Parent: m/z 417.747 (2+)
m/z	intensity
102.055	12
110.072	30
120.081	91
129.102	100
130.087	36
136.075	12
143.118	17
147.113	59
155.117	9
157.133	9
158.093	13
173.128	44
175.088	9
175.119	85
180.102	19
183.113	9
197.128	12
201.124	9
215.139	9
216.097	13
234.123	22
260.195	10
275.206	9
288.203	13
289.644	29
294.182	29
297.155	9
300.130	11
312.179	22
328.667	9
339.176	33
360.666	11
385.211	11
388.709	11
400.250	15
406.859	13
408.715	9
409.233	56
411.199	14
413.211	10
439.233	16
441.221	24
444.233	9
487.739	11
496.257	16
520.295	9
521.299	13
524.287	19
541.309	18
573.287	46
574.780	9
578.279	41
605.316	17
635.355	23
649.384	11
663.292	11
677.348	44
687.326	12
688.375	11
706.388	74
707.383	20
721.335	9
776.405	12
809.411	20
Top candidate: KANNLFK
How sure: 99%
Close rivals: none
Modified residues: none; Formula: C38H63N11O10; From protein: Deoxyuridine 5'-triphosphate nucleotidohydrolase (Celly_1507, F0R9J9); Organism: Cellulophaga lytica; Measured neutral mass: 833.479 Da; Stretches of unproven order: N4-L5
Peak annotations: 120.081 Imm-F, 129.102 y1-H2O, 130.087 y1-NH3, 147.113 y1, 183.113 b2-NH3, 294.182 y2, 297.155 b3-NH3, 300.130 ANN internal, 409.233 precursor-NH3++, 411.199 b4-NH3, 413.211 ANNL internal, 521.299 y4, 524.287 b5-NH3, 541.309 b5, 635.355 y5, 688.375 b6, 706.388 y6

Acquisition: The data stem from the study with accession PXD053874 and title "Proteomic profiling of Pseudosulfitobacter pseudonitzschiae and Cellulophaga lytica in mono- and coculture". The study covers Cellulophaga lytica and Pseudosulfitobacter pseudonitzschiae. The sample: material: cells from agar colonies; medium: RMAR agar (1.2% agar). Enzymatic digestion was performed using trypsin. MS instrument: Orbitrap Exploris 480 | fragmentation: HCD.